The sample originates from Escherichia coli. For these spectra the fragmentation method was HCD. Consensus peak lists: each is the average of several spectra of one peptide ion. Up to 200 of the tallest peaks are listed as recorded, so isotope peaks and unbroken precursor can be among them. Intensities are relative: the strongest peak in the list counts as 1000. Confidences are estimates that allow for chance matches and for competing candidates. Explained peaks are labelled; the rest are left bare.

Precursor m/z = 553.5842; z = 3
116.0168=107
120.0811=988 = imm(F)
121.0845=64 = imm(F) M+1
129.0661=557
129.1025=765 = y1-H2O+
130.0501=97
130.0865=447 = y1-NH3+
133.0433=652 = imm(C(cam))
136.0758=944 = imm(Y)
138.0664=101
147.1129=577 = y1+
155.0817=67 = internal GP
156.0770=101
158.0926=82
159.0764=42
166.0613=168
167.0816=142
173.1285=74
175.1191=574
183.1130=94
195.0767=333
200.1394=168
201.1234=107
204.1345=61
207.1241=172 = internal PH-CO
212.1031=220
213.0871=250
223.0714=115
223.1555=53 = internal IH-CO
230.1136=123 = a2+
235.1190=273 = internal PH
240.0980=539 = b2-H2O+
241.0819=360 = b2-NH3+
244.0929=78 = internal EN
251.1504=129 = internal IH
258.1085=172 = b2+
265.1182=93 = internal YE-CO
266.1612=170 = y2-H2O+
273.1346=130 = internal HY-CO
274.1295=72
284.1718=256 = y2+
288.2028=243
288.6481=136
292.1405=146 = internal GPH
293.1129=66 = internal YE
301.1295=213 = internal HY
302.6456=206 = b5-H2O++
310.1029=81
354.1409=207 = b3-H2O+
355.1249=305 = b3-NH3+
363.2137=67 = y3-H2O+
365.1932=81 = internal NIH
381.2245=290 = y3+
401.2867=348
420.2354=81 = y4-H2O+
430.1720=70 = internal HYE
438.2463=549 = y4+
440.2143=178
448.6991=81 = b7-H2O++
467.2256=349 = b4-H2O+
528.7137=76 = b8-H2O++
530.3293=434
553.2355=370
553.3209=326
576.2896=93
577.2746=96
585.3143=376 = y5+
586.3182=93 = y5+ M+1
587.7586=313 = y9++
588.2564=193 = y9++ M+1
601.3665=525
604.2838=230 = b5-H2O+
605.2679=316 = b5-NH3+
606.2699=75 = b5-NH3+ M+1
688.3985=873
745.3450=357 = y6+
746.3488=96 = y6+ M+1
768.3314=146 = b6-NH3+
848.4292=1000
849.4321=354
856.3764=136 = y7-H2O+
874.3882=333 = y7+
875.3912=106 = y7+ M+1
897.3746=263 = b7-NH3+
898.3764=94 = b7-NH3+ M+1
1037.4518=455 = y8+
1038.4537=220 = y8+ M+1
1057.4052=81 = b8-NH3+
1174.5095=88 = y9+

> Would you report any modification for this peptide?
Yes, it carries carbamidomethylation on C8.

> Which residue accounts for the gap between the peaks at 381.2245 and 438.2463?
A difference of 57.0218 is observed; it matches glycine (G), residue mass 57.0215.

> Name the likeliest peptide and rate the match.
QENIHYEC(+57.02)FGPHK (confidence 99%)